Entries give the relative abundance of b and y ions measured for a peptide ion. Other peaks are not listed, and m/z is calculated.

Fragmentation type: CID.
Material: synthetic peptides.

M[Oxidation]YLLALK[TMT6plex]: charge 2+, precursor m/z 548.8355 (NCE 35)
311.106:21[b(2)] 376.276:81[y(1)]
393.786:1[y(5)++] 424.190:56[b(3)]
475.318:4[y(6)++] 489.360:100[y(2)]
537.274:37[b(4)] 560.397:74[y(3)]
608.311:44[b(5)] 673.481:64[y(4)]
721.395:39[b(6)] 786.565:18[y(5)]
949.628:1[y(6)]

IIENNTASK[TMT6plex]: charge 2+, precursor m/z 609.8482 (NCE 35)
227.175:15[b(2)] 356.218:7[b(3)]
375.221:3[y(5)++] 376.276:45[y(1)]
432.243:4[y(6)++] 463.308:100[y(2)]
470.261:12[b(4)] 496.764:43[y(7)++]
534.345:70[y(3)] 553.306:4[y(8)++]
584.304:25[b(5)] 635.393:41[y(4)]
685.352:14[b(6)] 749.435:28[y(5)]
756.389:19[b(7)] 843.421:7[b(8)]
863.478:31[y(6)] 992.521:20[y(7)]

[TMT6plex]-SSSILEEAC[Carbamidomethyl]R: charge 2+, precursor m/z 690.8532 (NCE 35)
317.202:15[b(1)] 335.150:5[y(2)]
389.182:7[y(6)++] 404.234:12[b(2)]
406.187:58[y(3)] 445.724:2[y(7)++]
489.240:1[y(8)++] 491.266:39[b(3)]
532.756:1[y(9)++] 535.229:70[y(4)]
604.350:70[b(4)] 664.272:22[y(5)]
717.434:68[b(5)] 777.356:38[y(6)]
846.477:100[b(6)] 890.440:19[y(7)]
975.520:85[b(7)] 977.472:25[y(8)]
1046.557:44[b(8)] 1064.504:33[y(9)]
1206.587:22[b(9)]

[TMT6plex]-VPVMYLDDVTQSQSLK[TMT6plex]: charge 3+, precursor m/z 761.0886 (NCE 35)
329.239:18[b(1)] 376.276:100[y(1)]
460.274:2[y(6)++] 489.360:57[y(2)]
510.798:9[y(7)++] 525.360:16[b(3)]
576.392:54[y(3)] 617.846:7[y(9)++]
656.400:18[b(4)] 704.450:39[y(4)]
731.901:20[y(11)++] 791.482:43[y(5)]
819.464:32[b(5)] 878.953:5[y(13)++]
919.541:11[y(6)] 932.548:12[b(6)]
977.014:7[y(15)++] 1020.589:12[y(7)]
1047.575:7[b(7)] 1119.657:20[y(8)]
1162.602:14[b(8)] 1261.670:30[b(9)]
1349.711:2[y(10)] 1362.718:27[b(10)]
1490.776:5[b(11)] 1577.808:2[b(12)]

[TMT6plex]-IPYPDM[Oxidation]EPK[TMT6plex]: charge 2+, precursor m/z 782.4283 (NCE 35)
343.254:68[b(1)] 376.276:3[y(1)]
440.307:2[b(2)] 473.328:55[y(2)]
481.247:27[y(6)++] 562.778:3[y(7)++]
602.371:6[y(3)] 603.370:19[b(3)]
611.305:47[y(8)++] 700.423:1[b(4)]
749.406:57[y(4)] 815.450:40[b(5)]
864.433:2[y(5)] 961.486:22[y(6)]
962.485:9[b(6)] 1091.528:16[b(7)]
1124.550:2[y(7)] 1221.602:100[y(8)]

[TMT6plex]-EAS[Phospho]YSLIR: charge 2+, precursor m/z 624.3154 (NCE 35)
175.119:3[y(1)] 288.203:17[y(2)]
359.213:14[b(1)] 401.287:18[y(3)]
409.694:1[y(6)++] 430.250:13[b(2)]
445.213:4[y(7)++] 488.319:27[y(4)]
651.382:100[y(5)] 760.312:12[b(4)]
818.381:9[y(6)] 847.344:11[b(5)]
889.418:11[y(7)] 960.428:10[b(6)]
1073.512:25[b(7)]

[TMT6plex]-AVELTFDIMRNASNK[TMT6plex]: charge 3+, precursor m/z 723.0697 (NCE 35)
301.207:5[b(1)] 376.276:12[y(1)]
400.276:4[b(2)] 459.770:1[y(6)++]
490.319:4[y(2)] 525.290:2[y(7)++]
529.318:10[b(3)] 577.351:9[y(3)]
581.832:42[y(8)++] 639.345:4[y(9)++]
642.402:8[b(4)] 648.388:7[y(4)]
712.880:4[y(10)++] 743.450:6[b(5)]
760.411:3[b(11)++] 762.431:9[y(5)]
763.403:8[y(11)++] 795.929:2[b(12)++]
819.945:13[y(12)++] 839.445:4[b(13)++]
884.467:7[y(13)++] 890.518:3[b(6)]
896.467:9[b(14)++] 918.532:2[y(6)]
934.001:8[y(14)++] 1005.545:100[b(7)]
1118.630:3[b(8)] 1249.670:1[b(9)]

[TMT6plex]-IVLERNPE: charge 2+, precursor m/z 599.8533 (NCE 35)
245.113:15[y(2)] 343.254:23[b(1)]
359.156:4[y(3)] 420.779:65[b(5)++]
442.323:20[b(2)] 477.800:100[b(6)++]
515.257:24[y(4)] 526.327:12[b(7)++]
555.407:19[b(3)] 644.300:7[y(5)]
684.449:31[b(4)] 757.384:18[y(6)]
840.550:9[b(5)] 856.452:50[y(7)]
954.593:3[b(6)]